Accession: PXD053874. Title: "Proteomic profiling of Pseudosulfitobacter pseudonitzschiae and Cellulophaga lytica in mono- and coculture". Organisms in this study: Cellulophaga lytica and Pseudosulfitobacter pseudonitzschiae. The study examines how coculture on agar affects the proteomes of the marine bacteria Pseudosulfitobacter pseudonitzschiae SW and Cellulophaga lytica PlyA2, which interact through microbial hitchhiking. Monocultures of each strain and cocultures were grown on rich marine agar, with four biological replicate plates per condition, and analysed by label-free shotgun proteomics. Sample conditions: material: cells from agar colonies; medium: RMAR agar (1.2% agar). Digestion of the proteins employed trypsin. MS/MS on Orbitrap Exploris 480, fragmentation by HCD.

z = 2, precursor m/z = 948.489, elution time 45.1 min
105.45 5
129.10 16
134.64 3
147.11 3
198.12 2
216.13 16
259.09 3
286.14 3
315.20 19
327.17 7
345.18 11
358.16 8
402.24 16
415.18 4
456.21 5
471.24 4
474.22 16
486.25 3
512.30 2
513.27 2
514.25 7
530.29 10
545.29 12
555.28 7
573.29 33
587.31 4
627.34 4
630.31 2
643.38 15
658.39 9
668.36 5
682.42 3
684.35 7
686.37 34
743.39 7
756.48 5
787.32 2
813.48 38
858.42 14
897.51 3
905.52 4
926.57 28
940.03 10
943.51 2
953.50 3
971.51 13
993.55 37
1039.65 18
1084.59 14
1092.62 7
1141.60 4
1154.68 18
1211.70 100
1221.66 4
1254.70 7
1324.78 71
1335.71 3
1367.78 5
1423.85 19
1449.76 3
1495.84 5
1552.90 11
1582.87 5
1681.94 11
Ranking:
  FGIENNEVPLVTFNFR (very likely)
Elemental formula: C88H130N22O25 | Calculated monoisotopic mass: 1894.9577 Da | Intensity explained: 9% | Backbone bonds with an ion: 6 of 15 | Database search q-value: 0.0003 | From protein: Peptidase M16 domain protein (Celly_2535, F0RIK8) | Species: Cellulophaga lytica | Neutral mass: 1894.963 Da | Specificity: one end was not made by the enzyme | Stretches of unproven order: F1-E4, P9-V11, T12-R16
Peak assignments:
m/z 684.35: y5
m/z 993.55: y8 +PLV
m/z 1092.62: y9 +V
m/z 1221.66: y10 +E
m/z 1335.71: y11 +N
m/z 668.36: y11++
m/z 1449.76: y12 +N
m/z 787.32: b7-NH3